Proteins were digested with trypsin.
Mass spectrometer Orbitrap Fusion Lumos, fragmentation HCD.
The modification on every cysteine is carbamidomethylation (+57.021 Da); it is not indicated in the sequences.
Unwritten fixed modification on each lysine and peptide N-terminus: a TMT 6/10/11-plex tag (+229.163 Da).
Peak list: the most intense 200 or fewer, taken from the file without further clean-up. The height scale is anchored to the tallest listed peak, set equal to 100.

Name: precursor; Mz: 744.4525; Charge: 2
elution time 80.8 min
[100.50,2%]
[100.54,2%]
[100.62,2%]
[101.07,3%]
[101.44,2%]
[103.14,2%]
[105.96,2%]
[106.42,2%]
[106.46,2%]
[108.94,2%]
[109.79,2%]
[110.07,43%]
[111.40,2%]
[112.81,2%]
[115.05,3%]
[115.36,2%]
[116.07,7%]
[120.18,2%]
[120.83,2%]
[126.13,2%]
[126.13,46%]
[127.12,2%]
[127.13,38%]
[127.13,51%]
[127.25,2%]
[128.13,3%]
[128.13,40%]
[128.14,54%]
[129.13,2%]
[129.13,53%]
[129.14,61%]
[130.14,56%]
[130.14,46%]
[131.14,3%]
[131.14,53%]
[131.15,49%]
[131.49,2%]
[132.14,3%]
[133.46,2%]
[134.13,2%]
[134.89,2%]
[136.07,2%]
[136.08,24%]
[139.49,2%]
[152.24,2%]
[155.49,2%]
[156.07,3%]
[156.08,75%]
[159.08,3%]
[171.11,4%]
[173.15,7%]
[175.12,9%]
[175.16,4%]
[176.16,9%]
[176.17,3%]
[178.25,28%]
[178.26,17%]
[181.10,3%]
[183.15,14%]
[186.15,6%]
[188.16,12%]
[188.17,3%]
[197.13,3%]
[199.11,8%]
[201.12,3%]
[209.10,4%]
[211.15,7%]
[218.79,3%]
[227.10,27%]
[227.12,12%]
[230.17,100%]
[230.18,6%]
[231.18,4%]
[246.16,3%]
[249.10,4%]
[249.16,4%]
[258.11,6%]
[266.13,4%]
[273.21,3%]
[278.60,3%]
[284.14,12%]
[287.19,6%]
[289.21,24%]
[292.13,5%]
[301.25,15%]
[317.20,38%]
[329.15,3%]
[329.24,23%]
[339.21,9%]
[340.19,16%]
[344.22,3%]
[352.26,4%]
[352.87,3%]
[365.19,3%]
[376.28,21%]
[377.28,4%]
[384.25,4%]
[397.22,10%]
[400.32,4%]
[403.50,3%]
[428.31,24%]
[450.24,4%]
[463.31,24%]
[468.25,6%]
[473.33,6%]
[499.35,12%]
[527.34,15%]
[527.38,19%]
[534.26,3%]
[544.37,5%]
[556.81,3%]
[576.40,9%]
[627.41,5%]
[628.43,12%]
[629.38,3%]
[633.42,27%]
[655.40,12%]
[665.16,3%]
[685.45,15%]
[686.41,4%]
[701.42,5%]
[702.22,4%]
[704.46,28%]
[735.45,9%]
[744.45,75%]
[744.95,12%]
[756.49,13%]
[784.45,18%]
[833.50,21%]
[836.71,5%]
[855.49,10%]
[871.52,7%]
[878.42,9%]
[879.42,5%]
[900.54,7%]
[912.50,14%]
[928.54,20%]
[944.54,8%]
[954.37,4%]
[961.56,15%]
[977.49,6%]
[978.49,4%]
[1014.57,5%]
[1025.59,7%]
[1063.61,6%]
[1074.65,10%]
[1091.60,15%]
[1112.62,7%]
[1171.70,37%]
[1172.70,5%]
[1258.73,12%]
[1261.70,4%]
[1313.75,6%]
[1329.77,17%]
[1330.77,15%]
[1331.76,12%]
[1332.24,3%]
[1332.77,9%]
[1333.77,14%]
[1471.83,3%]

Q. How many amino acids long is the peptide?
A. It has 10 residues.

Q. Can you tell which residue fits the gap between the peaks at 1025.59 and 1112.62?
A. The residue mass of serine (S) is 87.03, which matches the gap of 87.03.

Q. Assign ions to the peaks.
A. 101.07 imm Q, 126.13 reporter ion, 126.13 reporter ion, 127.12 reporter ion, 127.13 reporter ion, 127.13 reporter ion, 128.13 reporter ion, 128.13 reporter ion, 128.14 reporter ion, 129.13 reporter ion, 129.13 reporter ion, 129.14 reporter ion, 130.14 reporter ion, 130.14 reporter ion, 131.14 reporter ion, 131.14 reporter ion, 131.15 reporter ion, 132.14 reporter ion iso1, 230.17 tag ion, 231.18 tag ion iso1, 258.11 internal-EAG, 289.21 a1, 317.20 b1, 329.15 internal-QEA, 339.21 internal-PLQ, 344.22 y5-17^2, 376.28 y1, 377.28 y1 iso1, 463.31 y2, 468.25 internal-PLQE, 499.35 a3, 527.34 b3, 576.40 y3, 627.41 a4, 633.42 y4, 655.40 b4, 704.46 y5, 735.45 p-18^2, 744.45 p^2, 744.95 p^2 iso1, 784.45 b5, 833.50 y6, 855.49 b6, 912.50 b7, 944.54 y7-17, 961.56 y7, 1025.59 b8, 1074.65 y8, 1112.62 b9, 1171.70 y9, 1172.70 y9 iso1

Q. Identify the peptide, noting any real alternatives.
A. SPLQEAGLSK
ID confidence: confident, 99%

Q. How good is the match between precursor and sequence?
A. The deviation from the calculated m/z of 744.4453 is +9.6 ppm.

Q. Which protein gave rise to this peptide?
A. ExsB family protein (Dhaf_1385, B8G2C3), residues 142 to 151.